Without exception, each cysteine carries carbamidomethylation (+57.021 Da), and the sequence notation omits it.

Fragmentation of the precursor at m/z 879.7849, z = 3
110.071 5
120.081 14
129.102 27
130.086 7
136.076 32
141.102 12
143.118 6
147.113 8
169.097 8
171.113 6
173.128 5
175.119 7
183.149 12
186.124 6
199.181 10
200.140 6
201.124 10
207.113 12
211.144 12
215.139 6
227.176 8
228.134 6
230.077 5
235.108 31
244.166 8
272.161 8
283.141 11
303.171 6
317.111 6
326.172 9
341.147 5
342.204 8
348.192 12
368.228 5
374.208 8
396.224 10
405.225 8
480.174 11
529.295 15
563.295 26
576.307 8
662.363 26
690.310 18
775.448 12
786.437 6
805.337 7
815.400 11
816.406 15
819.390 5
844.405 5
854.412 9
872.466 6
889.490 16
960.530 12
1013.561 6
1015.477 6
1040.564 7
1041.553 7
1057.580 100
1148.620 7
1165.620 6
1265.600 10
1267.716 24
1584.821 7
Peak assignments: nothing assigned
Peptide call: unassigned
Observed mass: 2636.333 Da

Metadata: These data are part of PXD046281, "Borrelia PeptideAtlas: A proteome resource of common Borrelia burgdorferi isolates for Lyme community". Organism of origin: Borreliella burgdorferi. Sample conditions: run type: fraction series; strain: B31-5A4; extract: total proteome, high pH reversed-phase fractionation; fraction: fraction 13.